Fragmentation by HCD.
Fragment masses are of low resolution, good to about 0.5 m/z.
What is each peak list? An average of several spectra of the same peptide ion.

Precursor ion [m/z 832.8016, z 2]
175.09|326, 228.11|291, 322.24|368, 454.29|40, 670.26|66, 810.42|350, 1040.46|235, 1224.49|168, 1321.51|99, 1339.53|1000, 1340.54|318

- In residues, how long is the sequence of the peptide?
  Length: 13 residues.

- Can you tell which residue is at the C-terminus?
  Arginine, R.

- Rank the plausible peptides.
  NIDS[Phospho]DDDEETEFR, 0.99

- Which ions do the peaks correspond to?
  y1: 175.09
y2: 322.24
y6: 810.42
y8: 1040.46
b2: 228.11
y7-H2O++: 454.29
y10-H3PO4: 1224.49
y11-H3PO4: 1339.53
y11-H3PO4++: 670.26
y11-H3PO4 isotope: 1340.54

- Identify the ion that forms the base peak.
  The signal at m/z 1339.53 is annotated y11-H3PO4: the last 11 residues (DSDDDEETEFR), charge 1+ after loss of phosphoric acid.